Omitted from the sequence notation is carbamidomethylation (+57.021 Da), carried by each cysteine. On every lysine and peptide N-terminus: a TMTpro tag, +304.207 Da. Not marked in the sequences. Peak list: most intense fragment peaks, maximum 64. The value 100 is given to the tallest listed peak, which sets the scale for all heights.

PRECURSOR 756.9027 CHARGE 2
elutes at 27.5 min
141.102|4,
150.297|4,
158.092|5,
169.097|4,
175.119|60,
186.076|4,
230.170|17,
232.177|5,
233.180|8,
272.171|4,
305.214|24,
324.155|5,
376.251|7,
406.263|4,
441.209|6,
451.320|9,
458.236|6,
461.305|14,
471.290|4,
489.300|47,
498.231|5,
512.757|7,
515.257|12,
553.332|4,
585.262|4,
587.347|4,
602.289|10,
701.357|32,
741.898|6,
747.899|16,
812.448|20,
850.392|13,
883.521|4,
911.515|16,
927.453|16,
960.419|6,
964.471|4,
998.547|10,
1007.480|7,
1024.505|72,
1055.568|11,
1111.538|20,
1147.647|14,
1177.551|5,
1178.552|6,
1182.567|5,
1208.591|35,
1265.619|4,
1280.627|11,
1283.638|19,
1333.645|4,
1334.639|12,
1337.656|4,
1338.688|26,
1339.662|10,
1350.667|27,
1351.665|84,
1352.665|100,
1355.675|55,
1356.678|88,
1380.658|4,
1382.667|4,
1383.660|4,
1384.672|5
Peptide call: PSPPEVSGPADR [high]
PTMs: only the fixed ones; Monoisotopic mass: 1511.7905 Da; Observed mass: 1511.791 Da; Stretches of unproven order: P4-E5, P9-D11
What each peak is: 175.119 (y1) | 458.236 (y4) | 515.257 (y5) | 602.289 (y6) | 701.357 (y7) | 927.453 (y9) | 1024.505 (y10) | 512.757 (y10^2) | 1111.538 (y11) | 489.300 (b2) | 812.448 (b5) | 911.515 (b6) | 998.547 (b7) | 1055.568 (b8) | 1338.688 (b11) | 158.092 (y1-17) | 441.209 (y4-17) | 498.231 (y5-17) | 585.262 (y6-17) | 1007.480 (y10-17) | 471.290 (b2-18) | 461.305 (a2) | 883.521 (a6) | 747.899 (parent-18^2) | 324.155 (int(PPE)) | 305.214 (whole tag)

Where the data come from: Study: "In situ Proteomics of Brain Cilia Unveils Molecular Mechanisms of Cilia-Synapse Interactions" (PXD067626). Species of origin: Mus musculus. Experimental condition: extract: streptavidin-enriched biotinylated proteins; fraction: fraction 4. Proteins were digested with trypsin. Fragmentation = HCD.